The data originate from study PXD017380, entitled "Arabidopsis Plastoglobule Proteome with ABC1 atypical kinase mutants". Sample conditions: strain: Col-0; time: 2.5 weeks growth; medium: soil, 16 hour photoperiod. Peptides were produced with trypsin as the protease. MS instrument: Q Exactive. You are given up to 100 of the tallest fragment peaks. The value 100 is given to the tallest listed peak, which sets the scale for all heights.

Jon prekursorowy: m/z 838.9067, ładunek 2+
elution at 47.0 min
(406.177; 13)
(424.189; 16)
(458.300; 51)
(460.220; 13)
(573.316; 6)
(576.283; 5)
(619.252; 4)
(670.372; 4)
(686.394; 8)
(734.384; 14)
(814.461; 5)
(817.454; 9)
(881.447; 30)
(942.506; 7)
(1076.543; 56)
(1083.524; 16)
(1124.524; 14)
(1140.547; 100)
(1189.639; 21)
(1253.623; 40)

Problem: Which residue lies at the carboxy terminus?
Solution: It is lysine (K).

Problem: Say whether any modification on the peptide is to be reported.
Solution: Yes, the peptide is modified: oxidation on W6 and oxidation on M8.

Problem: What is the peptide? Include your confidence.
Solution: EFFLGW[+15.9949]FM[+15.9949]EPLTK
Match probability: 90%
Runners-up: none

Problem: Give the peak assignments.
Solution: y4 458.300, y6 734.384, y7 881.447, y8 1083.524, y9 1140.547, y10 1253.623, b3 424.189, y7-CH4SO 817.454, y9-CH4SO 1076.543, y10-CH4SO 1189.639, b3-H2O 406.177, b5-H2O 576.283